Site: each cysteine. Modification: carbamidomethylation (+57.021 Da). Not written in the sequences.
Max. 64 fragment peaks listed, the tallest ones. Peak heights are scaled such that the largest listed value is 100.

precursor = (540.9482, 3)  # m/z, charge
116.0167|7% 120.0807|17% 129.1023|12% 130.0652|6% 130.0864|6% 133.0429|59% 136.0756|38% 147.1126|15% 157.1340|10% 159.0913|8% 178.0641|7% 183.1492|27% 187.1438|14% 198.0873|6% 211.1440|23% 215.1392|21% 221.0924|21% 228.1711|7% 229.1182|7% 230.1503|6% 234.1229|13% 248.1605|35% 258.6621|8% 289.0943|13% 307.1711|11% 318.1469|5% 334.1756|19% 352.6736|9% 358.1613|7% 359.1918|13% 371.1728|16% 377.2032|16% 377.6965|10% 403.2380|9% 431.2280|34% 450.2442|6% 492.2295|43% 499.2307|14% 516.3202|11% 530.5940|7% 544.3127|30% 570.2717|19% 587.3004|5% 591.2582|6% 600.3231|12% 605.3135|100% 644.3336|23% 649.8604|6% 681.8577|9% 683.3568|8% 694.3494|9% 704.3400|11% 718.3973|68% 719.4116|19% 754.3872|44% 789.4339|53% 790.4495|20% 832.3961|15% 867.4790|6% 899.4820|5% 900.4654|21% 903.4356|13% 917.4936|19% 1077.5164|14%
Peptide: YGIPLCQAILDETK (confidence 0.99)
PTMs: only the fixed ones | Calculated mass: 1619.8229 Da | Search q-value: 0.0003 | Protein match: Annexin A1 (Anxa1, P07150) | Neutral mass: 1619.823 Da | Stretches of unproven order: Y1-G2
Fragment ions: y1-18 129.1023 | y1-17 130.0864 | C(cam) immonium 133.0429 | Y immonium 136.0756 | y1 147.1126 | internal-IP-28 183.1492 | internal-IP 211.1440 | b2 221.0924 | internal-LD 229.1182 | y2-18 230.1503 | y2 248.1605 | internal-CQ 289.0943 | b3 334.1756 | internal-LDE 358.1613 | y3-18 359.1918 | internal-PLC 371.1728 | y3 377.2032 | b4 431.2280 | y8-18(2+) 450.2442 | y4 492.2295 | internal-PLCQ 499.2307 | a5 516.3202 | b5 544.3127 | internal-PLCQA 570.2717 | y5-18 587.3004 | y5 605.3135 | y11(2+) 644.3336 | internal-PLCQAI 683.3568 | b6 704.3400 | y6 718.3973 | y7 789.4339 | b7 832.3961 | y8-18 899.4820 | y8-17 900.4654 | b8 903.4356 | y8 917.4936 | y9 1077.5164

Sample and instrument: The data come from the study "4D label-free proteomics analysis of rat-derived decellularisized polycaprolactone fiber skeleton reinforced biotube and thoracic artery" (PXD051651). Biological source: Rattus norvegicus. Recorded for this sample: material: decellularized polycaprolactone fiber reinforced biotube. Digest: trypsin. Acquisition details: instrument Orbitrap Fusion, fragmentation HCD.